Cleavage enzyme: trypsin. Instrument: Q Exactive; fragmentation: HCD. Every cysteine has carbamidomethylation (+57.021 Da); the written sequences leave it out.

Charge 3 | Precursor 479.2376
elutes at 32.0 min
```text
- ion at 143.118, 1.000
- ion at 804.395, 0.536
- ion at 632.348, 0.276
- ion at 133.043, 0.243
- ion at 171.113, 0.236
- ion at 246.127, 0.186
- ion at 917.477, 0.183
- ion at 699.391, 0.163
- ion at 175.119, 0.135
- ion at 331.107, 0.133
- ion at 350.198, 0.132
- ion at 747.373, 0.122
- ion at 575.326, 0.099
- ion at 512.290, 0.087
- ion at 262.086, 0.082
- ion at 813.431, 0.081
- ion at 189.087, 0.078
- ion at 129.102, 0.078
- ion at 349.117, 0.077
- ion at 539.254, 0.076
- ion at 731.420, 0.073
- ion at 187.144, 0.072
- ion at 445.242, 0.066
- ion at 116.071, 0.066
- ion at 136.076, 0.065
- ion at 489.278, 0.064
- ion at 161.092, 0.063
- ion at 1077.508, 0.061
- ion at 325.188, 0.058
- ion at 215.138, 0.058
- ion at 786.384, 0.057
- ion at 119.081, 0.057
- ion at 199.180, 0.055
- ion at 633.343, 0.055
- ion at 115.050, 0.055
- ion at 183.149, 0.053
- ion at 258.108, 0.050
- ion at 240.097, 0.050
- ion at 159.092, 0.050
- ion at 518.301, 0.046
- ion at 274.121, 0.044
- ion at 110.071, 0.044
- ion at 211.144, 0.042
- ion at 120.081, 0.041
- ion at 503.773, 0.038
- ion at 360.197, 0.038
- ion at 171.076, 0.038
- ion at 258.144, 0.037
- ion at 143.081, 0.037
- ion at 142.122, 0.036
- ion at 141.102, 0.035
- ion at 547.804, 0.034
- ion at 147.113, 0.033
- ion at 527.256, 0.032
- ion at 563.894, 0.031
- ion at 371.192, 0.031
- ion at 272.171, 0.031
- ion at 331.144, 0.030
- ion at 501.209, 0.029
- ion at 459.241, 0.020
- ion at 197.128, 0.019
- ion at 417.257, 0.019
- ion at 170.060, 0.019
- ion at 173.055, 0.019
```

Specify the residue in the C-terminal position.
It is arginine (R).

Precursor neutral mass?
1434.691 Da, i.e. (m/z − 1.00728) × 3.

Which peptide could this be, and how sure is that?
#1 GLSTCLGDGGTK(+114.04)R (very high)

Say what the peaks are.
143.118 (a(2)), 804.395 (y(7)), 632.348 (y(5)), 133.043 (C(cam) immonium), 171.113 (b(2)), 246.127 (int CL-CO), 917.477 (y(8)), 175.119 (y(1)), 331.107 (int STC-H2O), 747.373 (y(6)), 575.326 (y(4)), 262.086 (int TC), 189.087 (int ST), 349.117 (int STC), 539.254 (y(9)++), 161.092 (int ST-CO), 1077.508 (y(9)), 786.384 (y(7)-H2O), 115.050 (int GG), 518.301 (y(3)), 274.121 (int CL), 171.076 (int ST-H2O), 258.144 (b(3)), 331.144 (int CLG), 501.209 (b(5)-H2O), 459.241 (y(8)++), 417.257 (y(2)), 173.055 (int GD)

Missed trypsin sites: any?
Count: 0.

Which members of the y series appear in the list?
y1, y2, y3, y4, y5, y6, y7, y8 and y9.

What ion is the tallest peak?
mz=143.118; ion=a(2); description=the first 2 residues (GL), charge 1+, minus CO